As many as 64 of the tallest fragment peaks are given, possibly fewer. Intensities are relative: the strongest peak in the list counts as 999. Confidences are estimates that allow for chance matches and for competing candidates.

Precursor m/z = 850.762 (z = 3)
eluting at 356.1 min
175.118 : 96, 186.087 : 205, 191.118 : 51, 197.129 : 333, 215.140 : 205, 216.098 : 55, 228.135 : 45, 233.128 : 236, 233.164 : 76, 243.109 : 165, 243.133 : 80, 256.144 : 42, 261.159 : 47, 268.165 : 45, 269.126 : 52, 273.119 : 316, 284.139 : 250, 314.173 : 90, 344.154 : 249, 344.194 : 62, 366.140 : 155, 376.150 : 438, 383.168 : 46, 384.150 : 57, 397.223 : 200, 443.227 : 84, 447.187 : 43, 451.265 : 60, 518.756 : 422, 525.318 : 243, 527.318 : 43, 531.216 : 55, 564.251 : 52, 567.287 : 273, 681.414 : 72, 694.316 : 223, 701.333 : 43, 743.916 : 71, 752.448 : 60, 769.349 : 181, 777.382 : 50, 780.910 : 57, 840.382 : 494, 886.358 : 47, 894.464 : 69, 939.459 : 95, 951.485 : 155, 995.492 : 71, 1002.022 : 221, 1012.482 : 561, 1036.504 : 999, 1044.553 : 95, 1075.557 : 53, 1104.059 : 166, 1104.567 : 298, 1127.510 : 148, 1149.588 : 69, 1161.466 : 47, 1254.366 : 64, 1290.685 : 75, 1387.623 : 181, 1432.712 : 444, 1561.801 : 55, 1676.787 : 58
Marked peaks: y1 175.118; internal AN 186.087; internal PV 197.129; internal TN 216.098; internal AGV 228.135; internal NAG 243.109; internal PW-CO 256.144; internal PVA 268.165; b3 273.119; internal PW 284.139; b4 344.154; b5-H2O 383.168; b5-NH3 384.150; internal PWL 397.223; y9^2 518.756; internal KPWL 525.318; b6-NH3 531.216; y4 567.287; y6 769.349; y13^2 780.910; y7 840.382; y16^2 894.464; y8 939.459; y17^2 951.485; y18^2 1002.022; y9 1036.504; y19^2 1075.557; y20^2 1104.059; y20^2 iso1 1104.567; y10 1149.588; y12 1432.712
Sequences that fit:
- SANAGFTNAGVKPWLPVASDYQTR (very high, 99%)
Mods: none; Elemental formula: C114H172N32O35; Calculated monoisotopic mass: 2549.2663 Da; Cleavages seen: 15 of 23; Residues the ladder does not order: S1-N3, A9-V11, P13-W14, S19-D20, Y21-T23

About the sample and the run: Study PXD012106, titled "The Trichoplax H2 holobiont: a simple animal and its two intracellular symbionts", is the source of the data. The sample was prepared from Trichoplax sp. H2. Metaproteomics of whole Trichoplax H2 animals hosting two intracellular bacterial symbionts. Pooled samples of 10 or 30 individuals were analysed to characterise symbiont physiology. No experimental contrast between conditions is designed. The sample: material: whole animals. The enzyme used for digestion was trypsin. MS instrument: Q Exactive | fragmentation: HCD.